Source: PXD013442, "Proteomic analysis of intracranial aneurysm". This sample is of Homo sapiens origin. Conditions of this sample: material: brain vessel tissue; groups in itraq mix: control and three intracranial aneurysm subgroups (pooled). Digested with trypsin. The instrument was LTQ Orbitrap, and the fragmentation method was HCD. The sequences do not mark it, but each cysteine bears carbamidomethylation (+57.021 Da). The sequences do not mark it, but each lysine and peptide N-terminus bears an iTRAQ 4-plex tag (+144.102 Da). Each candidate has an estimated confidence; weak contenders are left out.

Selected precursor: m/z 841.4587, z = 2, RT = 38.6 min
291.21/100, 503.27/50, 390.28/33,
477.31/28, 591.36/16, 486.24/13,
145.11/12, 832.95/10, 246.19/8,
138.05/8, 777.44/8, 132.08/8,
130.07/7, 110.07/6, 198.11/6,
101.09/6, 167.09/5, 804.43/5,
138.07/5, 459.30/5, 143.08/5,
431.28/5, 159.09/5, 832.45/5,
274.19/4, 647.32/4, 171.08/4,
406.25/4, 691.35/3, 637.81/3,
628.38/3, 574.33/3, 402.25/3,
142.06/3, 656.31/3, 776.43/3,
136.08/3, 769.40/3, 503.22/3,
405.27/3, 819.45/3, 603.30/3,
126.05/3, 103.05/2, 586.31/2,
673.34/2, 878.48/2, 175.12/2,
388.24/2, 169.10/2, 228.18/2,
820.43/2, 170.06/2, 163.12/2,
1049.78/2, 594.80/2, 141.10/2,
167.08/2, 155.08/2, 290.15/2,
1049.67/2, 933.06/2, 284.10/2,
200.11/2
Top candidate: RSDTSLTWNSVK (99%)
Calculated monoisotopic mass: 1680.9039 Da; Mass error: -0.6 ppm; Bond coverage: 9 of 11; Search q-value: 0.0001; Protein: Lactotransferrin (LTF, P02788); Location: 462-473; Precursor neutral mass: 1680.903 Da
Assigned peaks: 145.11 [whole tag]; 159.09 [immonium W]; 274.19 [y1-17]; 291.21 [y1]; 388.24 [b2]; 390.28 [y2]; 459.30 [y3-18]; 477.31 [y3]; 486.24 [b3-17]; 503.27 [b3]; 574.33 [y4-17]; 586.31 [b4-18]; 591.36 [y4]; 603.30 [b9^2]; 637.81 [b10-18^2]; 673.34 [b5-18]; 691.35 [b5]; 776.43 [a6]; 777.44 [y5]; 804.43 [b6]; 832.45 [p-18^2]; 832.95 [p-17^2]; 878.48 [y6]